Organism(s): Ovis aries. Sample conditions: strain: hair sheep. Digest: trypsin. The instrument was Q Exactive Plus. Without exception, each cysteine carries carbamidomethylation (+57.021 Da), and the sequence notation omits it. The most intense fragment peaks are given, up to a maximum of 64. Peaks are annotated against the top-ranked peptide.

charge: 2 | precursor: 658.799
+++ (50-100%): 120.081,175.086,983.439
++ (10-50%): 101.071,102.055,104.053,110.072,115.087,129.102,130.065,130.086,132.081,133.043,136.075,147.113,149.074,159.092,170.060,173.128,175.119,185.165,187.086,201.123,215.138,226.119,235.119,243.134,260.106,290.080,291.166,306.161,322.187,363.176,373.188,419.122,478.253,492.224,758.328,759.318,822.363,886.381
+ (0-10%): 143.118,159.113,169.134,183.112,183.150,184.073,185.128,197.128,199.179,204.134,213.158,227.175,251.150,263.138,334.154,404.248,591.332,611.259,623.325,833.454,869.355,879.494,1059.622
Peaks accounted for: 101.07 is imm(Q), 102.06 is imm(E), 120.08 is imm(F), 133.04 is imm(C(cam)), 159.09 is imm(W), 175.12 is y1, 306.16 is a2, 322.19 is y2, 334.15 is b2, 373.19 is int(PQF), 492.22 is y7 2+, 611.26 is y4, 758.33 is y5, 869.36 is y6-NH3, 886.38 is y6, 983.44 is y7
Proposed peptide: FWPQFCEFR, 98%
Molecular formula: C64H81N15O14S
Intensity explained: 38%
Bonds covered: 6 of 8
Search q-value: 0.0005
Precursor neutral mass: 1315.583 Da
Order not shown by the fragments: F1-W2, C6-E7